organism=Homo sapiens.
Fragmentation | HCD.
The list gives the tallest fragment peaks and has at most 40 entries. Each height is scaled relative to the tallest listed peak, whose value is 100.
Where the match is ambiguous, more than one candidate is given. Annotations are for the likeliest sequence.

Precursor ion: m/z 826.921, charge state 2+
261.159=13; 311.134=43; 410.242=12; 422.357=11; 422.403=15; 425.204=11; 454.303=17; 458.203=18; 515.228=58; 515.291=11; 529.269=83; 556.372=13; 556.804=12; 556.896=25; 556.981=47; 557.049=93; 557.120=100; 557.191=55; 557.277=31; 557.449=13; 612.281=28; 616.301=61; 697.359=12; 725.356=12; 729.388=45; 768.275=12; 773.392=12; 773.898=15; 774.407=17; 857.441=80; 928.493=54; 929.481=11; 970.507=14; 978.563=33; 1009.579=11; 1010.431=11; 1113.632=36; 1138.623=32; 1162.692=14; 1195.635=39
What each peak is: 529.27 [y_4]; 616.30 [y_5 +S]; 729.39 [y_6 +L]; 857.44 [y_7 +Q]; 928.49 [y_8 +A]; 1138.62 [y_10 +PL]; 1195.64 [y_11 +G]; 311.13 [b_3 +(-17.03)-QAQ]; 458.20 [b_4 +F]; 515.23 [b_5 +G]; 612.28 [b_6 +P]; 725.36 [b_7 +L]
Interpretation: (-17.03)-QAQFGPLAQLSPQER
ID confidence: 99%
Modified residues: cyclisation to pyroglutamate on the N-terminus | Chemical formula: C73H113N21O23 | Calculated monoisotopic mass: 1651.8318 Da | Cleavages seen: 9 of 14 | From protein: Signal transducer and activator of transcription 5B (STAT5B, P51692) | Residues: 183-197 | Protein's organism: Homo sapiens | Order not fixed by the main ion series: Q1-Q3, P12-R15